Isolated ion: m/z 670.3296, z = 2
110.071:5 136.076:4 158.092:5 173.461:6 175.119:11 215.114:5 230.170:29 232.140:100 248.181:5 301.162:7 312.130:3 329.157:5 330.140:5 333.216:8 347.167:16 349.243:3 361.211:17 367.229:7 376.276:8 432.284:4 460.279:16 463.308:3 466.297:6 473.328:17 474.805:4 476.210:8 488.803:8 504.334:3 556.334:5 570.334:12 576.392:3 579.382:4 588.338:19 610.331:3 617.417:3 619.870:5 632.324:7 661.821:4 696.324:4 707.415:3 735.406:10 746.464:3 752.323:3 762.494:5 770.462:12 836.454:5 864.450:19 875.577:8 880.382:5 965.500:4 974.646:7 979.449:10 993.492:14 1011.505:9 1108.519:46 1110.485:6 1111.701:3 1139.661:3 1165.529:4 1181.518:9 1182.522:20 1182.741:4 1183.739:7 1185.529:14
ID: [TMT6plex]-MVQFEEN[Deamidated]GR (high, 99%)
Formula: C54[13C]4H91N14[15N]O19S; Calculated monoisotopic mass: 1338.6441 Da; Error: +0.4 ppm; Protein: T-complex protein 1 subunit gamma (CCT3, P49368); Protein positions: 182-190; Protein's organism: Homo sapiens
Interpreted peaks: {"y1": 175.119, "y2": 232.140, "y3": 347.167, "y4": 476.210, "y6": 752.323, "y7": 880.382, "y8": 979.449, "b1": 361.211, "b2": 460.279, "b3": 588.338, "b4": 735.406, "b5": 864.450, "b6": 993.492, "b7": 1108.519, "y1-17": 158.092, "y2-17": 215.114, "y3-18": 329.157, "y3-17": 330.140, "a1": 333.216, "a2": 432.284, "a4": 707.415, "a5": 836.454, "a6": 965.500, "prec-17^2": 661.821, "tag ion": 230.170}

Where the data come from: Species: Homo sapiens. Experimental condition: material: sperm from semen; clinical group: normal. Peptides were generated by digestion with trypsin. Instrument and fragmentation method: Orbitrap Fusion, HCD.